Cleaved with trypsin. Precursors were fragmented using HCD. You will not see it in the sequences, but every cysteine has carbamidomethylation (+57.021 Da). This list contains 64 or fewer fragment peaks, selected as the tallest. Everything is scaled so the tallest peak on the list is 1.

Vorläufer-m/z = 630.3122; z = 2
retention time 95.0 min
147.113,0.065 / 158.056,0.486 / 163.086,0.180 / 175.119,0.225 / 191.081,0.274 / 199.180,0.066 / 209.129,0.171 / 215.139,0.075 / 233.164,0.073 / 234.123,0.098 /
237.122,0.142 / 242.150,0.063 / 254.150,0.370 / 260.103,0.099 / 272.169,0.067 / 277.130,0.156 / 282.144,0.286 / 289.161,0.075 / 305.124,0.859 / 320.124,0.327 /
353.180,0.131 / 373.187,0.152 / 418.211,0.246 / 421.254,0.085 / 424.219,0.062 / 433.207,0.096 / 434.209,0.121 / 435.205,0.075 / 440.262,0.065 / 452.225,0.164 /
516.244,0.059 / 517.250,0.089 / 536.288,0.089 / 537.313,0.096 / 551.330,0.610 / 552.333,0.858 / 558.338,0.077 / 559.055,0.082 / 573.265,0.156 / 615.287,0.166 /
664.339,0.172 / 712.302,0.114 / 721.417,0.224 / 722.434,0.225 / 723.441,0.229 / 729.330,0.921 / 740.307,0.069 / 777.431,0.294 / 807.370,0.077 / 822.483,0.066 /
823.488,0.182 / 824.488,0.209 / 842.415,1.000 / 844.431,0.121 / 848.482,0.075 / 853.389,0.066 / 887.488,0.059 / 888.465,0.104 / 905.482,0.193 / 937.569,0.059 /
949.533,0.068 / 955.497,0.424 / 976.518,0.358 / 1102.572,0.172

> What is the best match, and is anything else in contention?
[Carbamyl]-NFLINYYNR - almost certain, 99%

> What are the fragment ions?
158.056: b1
175.119: y1
277.130: a2
289.161: y2
305.124: b2
418.211: b3
452.225: y3
615.287: y4
712.302: y5-NH3
729.330: y5
842.415: y6
955.497: y7
1102.572: y8

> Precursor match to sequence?
Calculated m/z: 630.3120; error: +0.3 ppm.

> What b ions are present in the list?
b1, b2 and b3.